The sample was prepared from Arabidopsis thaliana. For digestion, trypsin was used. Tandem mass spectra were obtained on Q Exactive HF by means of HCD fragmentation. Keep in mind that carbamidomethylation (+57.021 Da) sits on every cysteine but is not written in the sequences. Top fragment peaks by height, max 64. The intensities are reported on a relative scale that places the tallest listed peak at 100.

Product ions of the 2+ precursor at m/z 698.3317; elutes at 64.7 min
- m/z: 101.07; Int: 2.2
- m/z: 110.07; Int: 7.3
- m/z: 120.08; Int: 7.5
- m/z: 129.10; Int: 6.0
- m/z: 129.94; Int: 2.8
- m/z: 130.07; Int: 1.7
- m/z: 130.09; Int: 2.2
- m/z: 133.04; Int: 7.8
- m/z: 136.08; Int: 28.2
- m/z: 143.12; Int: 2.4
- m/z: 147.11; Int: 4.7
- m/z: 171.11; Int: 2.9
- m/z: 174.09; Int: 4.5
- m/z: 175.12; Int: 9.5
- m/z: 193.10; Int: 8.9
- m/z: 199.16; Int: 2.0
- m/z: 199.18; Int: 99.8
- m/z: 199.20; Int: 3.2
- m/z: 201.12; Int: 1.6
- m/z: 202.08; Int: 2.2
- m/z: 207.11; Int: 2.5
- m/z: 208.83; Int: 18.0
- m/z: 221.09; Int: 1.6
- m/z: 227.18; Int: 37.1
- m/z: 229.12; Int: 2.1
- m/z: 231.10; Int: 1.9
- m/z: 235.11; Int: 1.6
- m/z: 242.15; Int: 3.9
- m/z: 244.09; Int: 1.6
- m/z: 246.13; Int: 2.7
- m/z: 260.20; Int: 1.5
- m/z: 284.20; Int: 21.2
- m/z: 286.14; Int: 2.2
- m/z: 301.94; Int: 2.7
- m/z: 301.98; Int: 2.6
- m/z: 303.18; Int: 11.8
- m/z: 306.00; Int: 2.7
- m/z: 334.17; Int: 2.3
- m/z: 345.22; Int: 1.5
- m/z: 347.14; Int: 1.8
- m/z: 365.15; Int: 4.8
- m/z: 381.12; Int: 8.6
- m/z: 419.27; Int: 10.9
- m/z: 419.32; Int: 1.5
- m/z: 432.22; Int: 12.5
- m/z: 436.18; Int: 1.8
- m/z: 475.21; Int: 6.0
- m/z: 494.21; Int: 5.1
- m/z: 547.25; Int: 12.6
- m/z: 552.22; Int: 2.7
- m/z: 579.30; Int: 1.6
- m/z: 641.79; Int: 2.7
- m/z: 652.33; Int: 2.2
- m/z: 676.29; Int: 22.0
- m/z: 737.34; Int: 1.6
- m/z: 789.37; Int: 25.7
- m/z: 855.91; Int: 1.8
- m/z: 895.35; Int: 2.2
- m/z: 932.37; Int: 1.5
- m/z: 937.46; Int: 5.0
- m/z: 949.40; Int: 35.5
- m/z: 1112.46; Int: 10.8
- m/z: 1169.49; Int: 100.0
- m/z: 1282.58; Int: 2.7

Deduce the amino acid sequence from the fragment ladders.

The precursor at m/z 698.3317 with charge 2+ has a neutral mass of 1394.649 Da.

y series, C-terminal end first, starting from the mass of water plus a proton (19.018):
y1 175.12: +156.10 = R
y2 303.18: +128.06 = Q
y3 432.22: +129.04 = E
y4 547.25: +115.03 = D
y5 676.29: +129.04 = E
y6 789.37: +113.08 = L/I
y7 949.40: +160.03 = C(+57.02)
y8 1112.46: +163.06 = Y
y9 1169.49: +57.03 = G
y10 1282.58: +113.09 = L/I
MH+ minus the last y ion: 113.08 = L/I

The b ladder begins at 1.007 (a proton) and is read from the N-terminus:
b2 227.18: +226.17 = perhaps L/I + L/I
b3 284.20: +57.02 = G

The matched peptide is LIGYCLEDEQR, calculated mass 1394.650 Da. Note that the steps do not separate L from I.

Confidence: 99%
Fragment matches: 1169.49 -> y9, 199.18 -> a2, 227.18 -> b2, 949.40 -> y7, 136.08 -> imm(Y), 789.37 -> y6, 676.29 -> y5, 284.20 -> b3, 547.25 -> y4, 432.22 -> y3, 303.18 -> y2, 1112.46 -> y8, 175.12 -> y1, 193.10 -> internal GY-CO, 381.12 -> internal GYC, 133.04 -> imm(C(cam)), 475.21 -> y7^2, 494.21 -> internal IGYC, 171.11 -> internal IG, 1282.58 -> y10, 641.79 -> y10^2, 143.12 -> internal IG-CO, 334.17 -> internal IGY, 101.07 -> imm(Q), 221.09 -> internal GY, 932.37 -> y7-NH3